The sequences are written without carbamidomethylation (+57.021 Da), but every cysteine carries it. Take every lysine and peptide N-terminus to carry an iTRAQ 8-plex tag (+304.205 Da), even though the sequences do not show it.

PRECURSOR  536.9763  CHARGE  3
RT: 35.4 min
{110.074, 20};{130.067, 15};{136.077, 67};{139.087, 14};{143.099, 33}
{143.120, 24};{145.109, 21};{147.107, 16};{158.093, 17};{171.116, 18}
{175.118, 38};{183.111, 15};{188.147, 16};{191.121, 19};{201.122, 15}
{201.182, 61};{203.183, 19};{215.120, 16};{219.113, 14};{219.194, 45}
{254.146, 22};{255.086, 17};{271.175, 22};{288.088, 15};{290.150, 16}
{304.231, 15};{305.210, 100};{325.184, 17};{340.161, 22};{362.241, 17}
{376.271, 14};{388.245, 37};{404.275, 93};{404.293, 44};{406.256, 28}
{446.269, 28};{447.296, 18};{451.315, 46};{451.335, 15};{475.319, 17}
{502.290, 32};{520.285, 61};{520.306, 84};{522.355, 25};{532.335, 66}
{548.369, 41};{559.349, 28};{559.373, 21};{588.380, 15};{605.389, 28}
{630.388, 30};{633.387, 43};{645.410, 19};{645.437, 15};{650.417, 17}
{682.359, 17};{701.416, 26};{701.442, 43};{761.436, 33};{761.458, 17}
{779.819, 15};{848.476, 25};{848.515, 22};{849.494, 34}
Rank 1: TNLQFAALSALR
Match probability: 99%
Modified residues: only the fixed ones | Monoisotopic mass: 1607.9302 Da | Intensity explained: 32% | Cleavages seen: 9 of 11 | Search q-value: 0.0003 | From protein: SH3 domain-containing protein (Ahy_B03g064569, A0A444ZZW2) | Residues: 280-291 | Taxon: Arachis hypogaea | Measured neutral mass: 1607.907 Da
Annotated peaks:
{110.074, 20} ?;{130.067, 15} ?;{136.077, 67} ?;{139.087, 14} ?;{143.099, 33} ?
{143.120, 24} ?;{145.109, 21} ?;{147.107, 16} ?;{158.093, 17} y1-17;{171.116, 18} ?
{175.118, 38} y1;{183.111, 15} ?;{188.147, 16} ?;{191.121, 19} ?;{201.122, 15} ?
{201.182, 61} ?;{203.183, 19} ?;{215.120, 16} ?;{219.113, 14} ?;{219.194, 45} ?
{254.146, 22} ?;{255.086, 17} ?;{271.175, 22} y2-17;{288.088, 15} ?;{290.150, 16} internal FAA
{304.231, 15} ?;{305.210, 100} tag ion;{325.184, 17} ?;{340.161, 22} ?;{362.241, 17} ?
{376.271, 14} ?;{388.245, 37} ?;{404.275, 93} ?;{404.293, 44} ?;{406.256, 28} b1
{446.269, 28} y4;{447.296, 18} ?;{451.315, 46} ?;{451.335, 15} ?;{475.319, 17} ?
{502.290, 32} b2-18;{520.285, 61} ?;{520.306, 84} b2;{522.355, 25} ?;{532.335, 66} ?
{548.369, 41} ?;{559.349, 28} y5;{559.373, 21} ?;{588.380, 15} ?;{605.389, 28} a3
{630.388, 30} y6;{633.387, 43} b3;{645.410, 19} ?;{645.437, 15} ?;{650.417, 17} ?
{682.359, 17} ?;{701.416, 26} ?;{701.442, 43} y7;{761.436, 33} b4;{761.458, 17} ?
{779.819, 15} ?;{848.476, 25} ?;{848.515, 22} y8;{849.494, 34} ?

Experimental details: The sample comes from Arachis hypogaea. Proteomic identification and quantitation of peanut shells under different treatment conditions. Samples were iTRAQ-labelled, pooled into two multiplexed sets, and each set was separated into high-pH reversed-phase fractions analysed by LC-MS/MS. For digestion, trypsin was used. Measured on TripleTOF 5600.